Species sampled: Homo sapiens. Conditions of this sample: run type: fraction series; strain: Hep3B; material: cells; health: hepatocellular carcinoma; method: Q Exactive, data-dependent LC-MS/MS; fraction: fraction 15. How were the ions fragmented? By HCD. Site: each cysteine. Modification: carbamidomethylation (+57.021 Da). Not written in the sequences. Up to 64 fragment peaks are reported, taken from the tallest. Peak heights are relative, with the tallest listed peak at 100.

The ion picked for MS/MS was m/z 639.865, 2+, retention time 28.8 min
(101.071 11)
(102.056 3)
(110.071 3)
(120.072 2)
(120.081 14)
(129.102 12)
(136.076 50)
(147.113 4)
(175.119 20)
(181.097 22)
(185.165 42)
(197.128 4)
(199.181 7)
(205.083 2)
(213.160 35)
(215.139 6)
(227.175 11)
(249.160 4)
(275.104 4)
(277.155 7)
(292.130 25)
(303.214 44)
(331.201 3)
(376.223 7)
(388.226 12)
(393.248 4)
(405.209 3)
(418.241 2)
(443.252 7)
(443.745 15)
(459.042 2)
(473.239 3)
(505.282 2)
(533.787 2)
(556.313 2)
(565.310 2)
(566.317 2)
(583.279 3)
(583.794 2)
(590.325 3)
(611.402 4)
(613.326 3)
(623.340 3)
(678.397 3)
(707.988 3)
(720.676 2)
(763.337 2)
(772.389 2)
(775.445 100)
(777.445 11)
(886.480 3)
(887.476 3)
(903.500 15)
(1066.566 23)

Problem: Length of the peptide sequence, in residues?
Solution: 10 residues.

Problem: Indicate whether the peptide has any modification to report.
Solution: No modification to report.

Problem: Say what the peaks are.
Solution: 175.12 y1; 303.21 y2; 418.24 y3; 565.31 y4; 678.40 y5; 775.45 y6; 388.23 y6^2; 903.50 y7; 1066.57 y8; 533.79 y8^2; 590.33 y9^2; 213.16 b2; 376.22 b3; 886.48 y7-NH3; 443.25 y7-H2O^2; 443.75 y7-NH3^2; 185.17 a2; 249.16 internal LY-CO; 277.16 internal LY; 292.13 internal YQ; 473.24 internal PLFD; 101.07 Imm-Q; 120.08 Imm-F; 136.08 Imm-Y; 887.48 y7-NH3 iso1

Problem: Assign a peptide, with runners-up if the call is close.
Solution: {"VLYQPLFDKR": "very strong"}